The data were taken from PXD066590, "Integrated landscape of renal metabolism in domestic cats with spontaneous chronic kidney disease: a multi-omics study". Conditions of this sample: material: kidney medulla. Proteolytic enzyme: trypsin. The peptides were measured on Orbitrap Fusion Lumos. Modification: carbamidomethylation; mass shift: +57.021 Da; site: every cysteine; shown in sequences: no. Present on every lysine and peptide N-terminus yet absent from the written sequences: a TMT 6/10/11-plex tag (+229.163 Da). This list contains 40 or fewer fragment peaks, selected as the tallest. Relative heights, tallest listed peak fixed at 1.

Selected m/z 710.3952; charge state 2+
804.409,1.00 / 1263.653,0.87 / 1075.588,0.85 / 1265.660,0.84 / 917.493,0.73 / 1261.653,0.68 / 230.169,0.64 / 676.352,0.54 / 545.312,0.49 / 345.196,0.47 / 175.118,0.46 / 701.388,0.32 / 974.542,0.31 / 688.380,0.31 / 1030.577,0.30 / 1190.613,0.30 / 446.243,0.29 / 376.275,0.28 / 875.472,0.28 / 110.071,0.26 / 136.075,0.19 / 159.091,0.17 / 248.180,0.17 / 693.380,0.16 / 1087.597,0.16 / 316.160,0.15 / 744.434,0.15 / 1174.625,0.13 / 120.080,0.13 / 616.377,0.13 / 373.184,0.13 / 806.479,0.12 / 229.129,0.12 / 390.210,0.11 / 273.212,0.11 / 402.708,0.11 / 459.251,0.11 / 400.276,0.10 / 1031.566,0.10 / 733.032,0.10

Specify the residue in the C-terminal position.
Residue: arginine (R).

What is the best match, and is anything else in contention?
{"DTVMQLLGSAR": "almost certain, 99%"}

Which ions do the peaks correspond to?
175.118  y1
229.129  y2-NH3
230.169  cleaved tag
316.160  y3-NH3
345.196  b1
373.184  y4-NH3
390.210  y4
446.243  b2
545.312  b3
616.377  y6
676.352  b4
701.388  precursor-H2O++
744.434  y7
804.409  b5
875.472  y8
917.493  b6
974.542  y9
1030.577  b7
1075.588  y10
1087.597  b8
1174.625  b9

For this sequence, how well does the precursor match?
The mass error is +0.3 ppm, as the calculated m/z is 710.3950.